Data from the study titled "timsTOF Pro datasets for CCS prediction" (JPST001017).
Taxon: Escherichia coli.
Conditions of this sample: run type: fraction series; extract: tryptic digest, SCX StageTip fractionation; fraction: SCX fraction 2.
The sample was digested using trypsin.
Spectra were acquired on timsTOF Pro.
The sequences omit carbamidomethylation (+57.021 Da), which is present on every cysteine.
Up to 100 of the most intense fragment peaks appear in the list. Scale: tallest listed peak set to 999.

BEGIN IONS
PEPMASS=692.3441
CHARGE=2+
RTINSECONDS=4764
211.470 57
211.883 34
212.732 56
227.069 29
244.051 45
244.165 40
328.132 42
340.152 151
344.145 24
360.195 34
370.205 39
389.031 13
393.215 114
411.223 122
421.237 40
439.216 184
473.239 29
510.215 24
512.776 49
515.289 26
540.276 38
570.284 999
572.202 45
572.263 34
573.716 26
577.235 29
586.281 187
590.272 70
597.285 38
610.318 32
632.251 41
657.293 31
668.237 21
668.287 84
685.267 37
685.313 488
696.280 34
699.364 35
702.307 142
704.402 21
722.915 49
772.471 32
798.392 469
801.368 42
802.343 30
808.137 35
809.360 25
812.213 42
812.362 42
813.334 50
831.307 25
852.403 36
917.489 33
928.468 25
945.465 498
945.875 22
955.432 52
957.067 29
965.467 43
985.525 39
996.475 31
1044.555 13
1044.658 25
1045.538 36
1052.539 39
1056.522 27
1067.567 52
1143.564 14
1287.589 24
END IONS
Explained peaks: {"y_2": 244.165, "y_4": 473.239, "y_5": 570.284, "y_6": 685.313, "y_7": 798.392, "y_8": 945.465, "y_9": 1044.555, "b_3": 340.152, "b_4": 439.216, "b_5": 586.281, "b_6": 699.364, "y_6-NH3": 668.287, "a_4": 411.223}
Peptide call: (-17.03)-QLDVFLDPNDPK
Certainty: 99%
Also possible: n/a
Formula: C63H94N14O21 | Calculated monoisotopic mass: 1382.6718 Da | Precursor error: +1.3 ppm | Share of listed intensity explained: 60% | Bond coverage: 7 of 11 | From protein: Respiratory nitrate reductase 1 beta chain (narH, P11349) | Protein positions: 296-307 | Precursor neutral mass: 1382.674 Da